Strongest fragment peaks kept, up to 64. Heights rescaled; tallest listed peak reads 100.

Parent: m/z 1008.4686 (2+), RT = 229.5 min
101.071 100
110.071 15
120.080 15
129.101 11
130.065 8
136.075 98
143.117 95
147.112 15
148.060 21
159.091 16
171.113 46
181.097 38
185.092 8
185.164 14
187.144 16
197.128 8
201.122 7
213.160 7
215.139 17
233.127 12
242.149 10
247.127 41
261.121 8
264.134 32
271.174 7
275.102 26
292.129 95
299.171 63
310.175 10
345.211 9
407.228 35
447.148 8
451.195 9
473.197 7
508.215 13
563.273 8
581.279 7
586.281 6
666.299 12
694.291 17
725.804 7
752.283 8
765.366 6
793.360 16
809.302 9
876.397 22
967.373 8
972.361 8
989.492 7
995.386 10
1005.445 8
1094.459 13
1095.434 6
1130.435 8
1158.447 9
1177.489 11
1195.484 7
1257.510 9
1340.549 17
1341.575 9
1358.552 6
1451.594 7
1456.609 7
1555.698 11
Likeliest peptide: GIQYGDEPDTHGWVTIVE
Reliability: 90%
Calculated monoisotopic mass: 2014.9272 Da | Precursor error: -2.3 ppm | Matched intensity: 47% | Bonds covered: 5 of 17 | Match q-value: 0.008 | Precursor neutral mass: 2014.923 Da
Explained peaks:
imm. Q: 101.071
imm. H: 110.071
imm. Y: 136.075
a_2: 143.117
y_1: 148.060
imm. W: 159.091
b_2: 171.113
y_2: 247.127
a_3: 271.174
b_3: 299.171
PDTH internal: 451.195
PDTHG internal: 508.215
PDTHGW internal: 694.291
b_16-H2O^2: 876.397
b_13: 1456.609

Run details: Experimental condition: organism: human gut metagenome; material: feces; clinical group: healthy. Proteins were proteolysed with trypsin. These are HCD spectra acquired on orbitrap.